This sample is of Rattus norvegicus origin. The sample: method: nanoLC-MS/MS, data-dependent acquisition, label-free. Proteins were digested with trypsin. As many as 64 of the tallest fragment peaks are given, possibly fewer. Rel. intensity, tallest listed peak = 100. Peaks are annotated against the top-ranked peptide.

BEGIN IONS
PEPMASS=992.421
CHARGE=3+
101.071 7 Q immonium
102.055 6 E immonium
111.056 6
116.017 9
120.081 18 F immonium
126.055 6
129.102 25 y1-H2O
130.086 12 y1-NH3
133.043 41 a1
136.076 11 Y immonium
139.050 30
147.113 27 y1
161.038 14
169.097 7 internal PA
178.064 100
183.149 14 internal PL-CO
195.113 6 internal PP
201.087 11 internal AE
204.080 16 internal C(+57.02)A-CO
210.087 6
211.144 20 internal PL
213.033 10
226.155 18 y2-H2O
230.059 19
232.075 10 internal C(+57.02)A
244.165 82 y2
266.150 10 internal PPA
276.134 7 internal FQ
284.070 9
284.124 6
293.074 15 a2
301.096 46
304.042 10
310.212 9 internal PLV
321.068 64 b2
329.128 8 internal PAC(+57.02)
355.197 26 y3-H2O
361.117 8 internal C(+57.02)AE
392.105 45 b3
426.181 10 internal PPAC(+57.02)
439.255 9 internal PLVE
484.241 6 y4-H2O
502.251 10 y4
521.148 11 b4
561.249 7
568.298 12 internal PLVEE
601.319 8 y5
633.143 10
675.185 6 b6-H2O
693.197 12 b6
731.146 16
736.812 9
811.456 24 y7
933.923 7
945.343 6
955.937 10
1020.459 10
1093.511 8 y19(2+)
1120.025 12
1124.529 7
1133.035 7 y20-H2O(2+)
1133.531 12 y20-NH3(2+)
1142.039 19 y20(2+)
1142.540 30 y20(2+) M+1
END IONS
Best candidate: C(+57.02)C(+57.02)AEGDPPAC(+57.02)YGTVLAEFQPLVEEPK + a calcium ion in place of two protons (+37.947 Da) (site open)
ID confidence: 40%